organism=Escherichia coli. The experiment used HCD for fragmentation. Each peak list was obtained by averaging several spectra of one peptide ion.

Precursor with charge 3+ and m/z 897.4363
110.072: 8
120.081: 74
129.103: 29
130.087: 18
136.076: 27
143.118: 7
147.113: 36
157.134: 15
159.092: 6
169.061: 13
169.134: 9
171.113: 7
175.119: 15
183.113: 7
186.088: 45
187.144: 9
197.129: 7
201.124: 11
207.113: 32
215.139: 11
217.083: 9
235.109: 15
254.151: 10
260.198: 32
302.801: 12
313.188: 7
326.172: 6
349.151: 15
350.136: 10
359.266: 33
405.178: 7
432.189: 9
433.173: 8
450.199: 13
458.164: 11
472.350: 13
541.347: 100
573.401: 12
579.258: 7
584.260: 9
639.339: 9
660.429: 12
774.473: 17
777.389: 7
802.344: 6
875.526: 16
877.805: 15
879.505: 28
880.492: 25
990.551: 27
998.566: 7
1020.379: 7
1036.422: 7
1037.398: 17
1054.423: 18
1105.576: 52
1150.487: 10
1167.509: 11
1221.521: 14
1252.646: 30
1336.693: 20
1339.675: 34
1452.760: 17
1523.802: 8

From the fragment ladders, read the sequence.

The precursor at m/z 897.4363 with charge 3+ has a neutral mass of 2689.287 Da.

Here is the y series, read from the C-terminus and starting from water plus a proton (19.018):
y1 147.113: +128.095 = K
y2 260.198: +113.085 = L/I
y3 359.266: +99.068 = V
y4 472.350: +113.084 = L/I
y5 573.401: +101.051 = T
y6 660.429: +87.028 = S
y7 774.473: +114.044 = N
y8 875.526: +101.053 = T
y9 990.551: +115.025 = D
y10 1105.576: +115.025 = D
y11 1252.646: +147.070 = F
y12 1339.675: +87.029 = S
y13 1452.760: +113.085 = L/I
y14 1523.802: +71.042 = A
The last y ion falls 1166.49 short of MH+, which corresponds to a gap that this step does not resolve

For the b series, read from the N-terminus and start from a proton (1.007):
b2 186.088: +185.081 = a gap that fits A + N, or G + Q (order open)
b3 349.151: +163.063 = Y
b4 450.199: +101.048 = T
b? 1054.423: +604.224 = a gap that this step does not resolve
b? 1167.509: +113.086 = L/I

The steps fix [185.081]YT[604.224]LALSFDDTNSTLVLK, where a mass stands for residues that they leave open. Each L may be isoleucine.

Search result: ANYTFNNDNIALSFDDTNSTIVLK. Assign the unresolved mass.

The gap of 185.081 is AN, calculated 185.080.
The gap of 604.224 is FNNDN, calculated 604.224.
Total: 2689.287 Da calculated, 2689.287 Da from the precursor.

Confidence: 0.99
Peak assignments: 120.081 immonium F, 129.103 y1-H2O, 130.087 y1-NH3, 136.076 immonium Y, 147.113 y1, 169.061 b2-NH3, 183.113 int LS-H2O, 186.088 b2, 187.144 int TI-CO, 197.129 int TI-H2O, 201.124 int LS, 207.113 int SF-CO, 215.139 int TI, 217.083 int DT, 235.109 int SF, 260.198 y2, 349.151 b3, 350.136 int SFD, 359.266 y3, 432.189 b4-H2O, 433.173 b4-NH3, 450.199 b4, 458.164 int NNDN, 472.350 y4, 573.401 y5, 579.258 b5-H2O, 660.429 y6, 774.473 y7, 875.526 y8, 990.551 y9, 1036.422 b9-H2O, 1037.398 b9-NH3, 1054.423 b9, 1105.576 y10, 1150.487 b10-NH3, 1167.509 b10, 1221.521 b11-NH3, 1252.646 y11, 1339.675 y12, 1452.760 y13, 1523.802 y14